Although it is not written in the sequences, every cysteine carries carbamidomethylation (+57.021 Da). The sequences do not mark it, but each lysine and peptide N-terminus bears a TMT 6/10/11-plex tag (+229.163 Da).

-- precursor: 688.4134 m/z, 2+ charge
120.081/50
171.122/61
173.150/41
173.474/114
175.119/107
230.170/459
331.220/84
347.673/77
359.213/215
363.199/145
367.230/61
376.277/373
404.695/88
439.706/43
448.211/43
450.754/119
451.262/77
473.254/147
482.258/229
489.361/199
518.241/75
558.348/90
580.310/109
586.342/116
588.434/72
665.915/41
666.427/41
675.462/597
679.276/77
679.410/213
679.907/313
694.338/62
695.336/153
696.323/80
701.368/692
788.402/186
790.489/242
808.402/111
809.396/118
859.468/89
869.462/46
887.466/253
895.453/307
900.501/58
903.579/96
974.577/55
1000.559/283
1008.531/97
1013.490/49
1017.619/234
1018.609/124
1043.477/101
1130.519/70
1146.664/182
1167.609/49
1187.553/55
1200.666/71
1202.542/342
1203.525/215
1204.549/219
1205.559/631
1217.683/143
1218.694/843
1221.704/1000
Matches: {"ENLDSVLK": "very strong"}
Molecular formula: C55[13C]8H108N12[15N]2O19; Monoisotopic mass: 1374.8124 Da; Backbone bonds with an ion: 7 of 7; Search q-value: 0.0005; Protein: Isopropylmalate dehydrogenase-like domain-containing protein (CHLRE_02g143250v5, A0A2K3E3Z0); Organism: Chlamydomonas reinhardtii
Peak identities:
120.081/50 ?
171.122/61 ?
173.150/41 ?
173.474/114 ?
175.119/107 ?
230.170/459 cleaved tag
331.220/84 a1
347.673/77 ?
359.213/215 b1
363.199/145 ?
367.230/61 ?
376.277/373 y1
404.695/88 ?
439.706/43 ?
448.211/43 ?
450.754/119 ?
451.262/77 ?
473.254/147 b2
482.258/229 ?
489.361/199 y2
518.241/75 ?
558.348/90 a3
580.310/109 ?
586.342/116 b3
588.434/72 y3
665.915/41 ?
666.427/41 ?
675.462/597 y4
679.276/77 ?
679.410/213 parent-H2O++
679.907/313 parent-NH3++
694.338/62 ?
695.336/153 ?
696.323/80 ?
701.368/692 b4
788.402/186 b5
790.489/242 y5
808.402/111 ?
809.396/118 ?
859.468/89 ?
869.462/46 b6-H2O
887.466/253 b6
895.453/307 ?
900.501/58 ?
903.579/96 y6
974.577/55 ?
1000.559/283 b7
1008.531/97 ?
1013.490/49 ?
1017.619/234 y7
1018.609/124 ?
1043.477/101 ?
1130.519/70 ?
1146.664/182 ?
1167.609/49 ?
1187.553/55 ?
1200.666/71 ?
1202.542/342 ?
1203.525/215 ?
1204.549/219 ?
1205.559/631 ?
1217.683/143 ?
1218.694/843 ?
1221.704/1000 ?

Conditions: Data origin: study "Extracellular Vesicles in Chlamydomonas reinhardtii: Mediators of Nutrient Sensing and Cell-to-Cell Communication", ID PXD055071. This one is from Chlamydomonas reinhardtii. Recorded for this sample: material: extracellular vesicles from culture medium. Digestion enzyme: trypsin. The mass spectrometer used was Orbitrap Fusion, with HCD as the fragmentation method.